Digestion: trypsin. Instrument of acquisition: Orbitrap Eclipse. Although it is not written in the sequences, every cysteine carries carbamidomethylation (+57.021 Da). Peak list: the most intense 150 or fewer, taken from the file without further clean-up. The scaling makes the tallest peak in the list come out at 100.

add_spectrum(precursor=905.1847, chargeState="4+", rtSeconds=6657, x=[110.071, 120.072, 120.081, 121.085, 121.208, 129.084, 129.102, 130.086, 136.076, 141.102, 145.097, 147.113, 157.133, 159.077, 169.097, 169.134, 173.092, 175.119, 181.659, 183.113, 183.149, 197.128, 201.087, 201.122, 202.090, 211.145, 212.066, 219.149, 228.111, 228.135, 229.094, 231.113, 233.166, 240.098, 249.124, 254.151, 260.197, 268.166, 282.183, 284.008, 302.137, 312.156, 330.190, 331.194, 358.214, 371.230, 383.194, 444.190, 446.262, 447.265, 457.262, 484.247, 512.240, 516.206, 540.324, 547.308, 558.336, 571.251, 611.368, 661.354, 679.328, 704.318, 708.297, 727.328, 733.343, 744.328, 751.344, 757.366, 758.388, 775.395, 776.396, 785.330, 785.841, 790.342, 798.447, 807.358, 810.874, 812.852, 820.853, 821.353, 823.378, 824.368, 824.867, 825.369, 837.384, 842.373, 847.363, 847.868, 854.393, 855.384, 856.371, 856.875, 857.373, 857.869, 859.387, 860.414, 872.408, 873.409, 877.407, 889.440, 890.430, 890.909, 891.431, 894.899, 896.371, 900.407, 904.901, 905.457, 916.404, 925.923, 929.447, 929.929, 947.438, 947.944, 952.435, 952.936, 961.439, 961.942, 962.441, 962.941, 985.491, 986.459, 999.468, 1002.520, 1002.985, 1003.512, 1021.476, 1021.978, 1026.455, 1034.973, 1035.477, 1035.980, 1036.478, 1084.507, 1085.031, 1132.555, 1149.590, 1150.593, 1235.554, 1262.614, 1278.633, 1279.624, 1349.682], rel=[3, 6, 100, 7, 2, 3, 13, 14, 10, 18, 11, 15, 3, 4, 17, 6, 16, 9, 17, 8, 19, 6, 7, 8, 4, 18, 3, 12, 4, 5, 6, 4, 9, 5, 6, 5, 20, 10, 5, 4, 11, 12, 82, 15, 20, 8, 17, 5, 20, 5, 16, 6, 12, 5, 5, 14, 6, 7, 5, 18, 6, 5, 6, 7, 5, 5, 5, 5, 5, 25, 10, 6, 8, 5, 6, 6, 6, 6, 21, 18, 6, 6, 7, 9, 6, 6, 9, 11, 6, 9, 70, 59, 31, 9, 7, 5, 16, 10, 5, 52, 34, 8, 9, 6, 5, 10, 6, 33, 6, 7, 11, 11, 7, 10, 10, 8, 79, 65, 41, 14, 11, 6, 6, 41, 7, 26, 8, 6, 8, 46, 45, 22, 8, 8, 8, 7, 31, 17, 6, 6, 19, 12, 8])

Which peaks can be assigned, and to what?
* 147.113 = y1 +K
* 260.197 = y2 +I
* 446.262 = y4 +GE
* 547.308 = y5 +T
* 661.354 = y6 +N
* 775.395 = y7 +N
* 889.440 = y8 +N
* 1002.520 = y9 +I
* 1149.590 = y10 +F
* 1278.633 = y11 +E
* 1349.682 = y12 +A
* 169.097 = b2 +AP
* 268.166 = b3 +V
* 383.194 = b4 +D
* 512.240 = b5 +E
* 785.330 = b13^2
* 820.853 = b14^2 +A
* 856.371 = b15^2 +A
* 571.251 = b15^3
* 961.439 = b17^2 +PL
* 1034.973 = b18^2 +F
* 1084.507 = b19^2 +V
* 986.459 = b26^3
* 129.102 = y1-18
* 130.086 = y1-17
* 371.230 = y3-18
* 872.408 = y8-17
* 985.491 = y9-17
* 1132.555 = y10-17
* 1026.455 = b9-17
* 847.363 = b15-18^2
* 952.435 = b17-18^2
* 141.102 = a2
* 145.097 = int. TA-28
* 159.077 = int. TG
* 169.134 = int. PV-28
* 173.092 = int. TA
* 183.113 = int. VT-18
* 183.149 = int. PL-28
* 197.128 = int. PV
* 201.087 = int. AE
* 201.122 = int. VT
* 211.145 = int. PL
* 228.135 = int. IN
* 229.094 = int. NN
* 282.183 = int. APL
* 302.137 = int. TAE
* 312.156 = int. PVD
* 358.214 = int. PLF
* 120.081 = imm. F
* 136.076 = imm. Y
* 121.085 = imm. F isotope
* 447.265 = y4 isotope
* 776.396 = y7 isotope
* 821.353 = b14^2 isotope
* 847.868 = b15-18^2 isotope
* 856.875 = b15^2 isotope
* 857.373 = b15^2 2nd isotope
* 857.869 = b15^2 3rd isotope
* 873.409 = y8-17 isotope
* 952.936 = b17-18^2 isotope
* 961.942 = b17^2 isotope
* 962.441 = b17^2 2nd isotope
* 962.941 = b17^2 3rd isotope
* 1035.477 = b18^2 isotope
* 1035.980 = b18^2 2nd isotope
* 1036.478 = b18^2 3rd isotope
* 1150.593 = y10 isotope

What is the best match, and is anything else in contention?
APVDECKDKDM(+15.99)TYAAPLFVTAEFINNNTGEIK - 99%

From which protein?
DNA-directed RNA polymerase subunit beta (rpoB, P9WGY9), residues 117 to 148.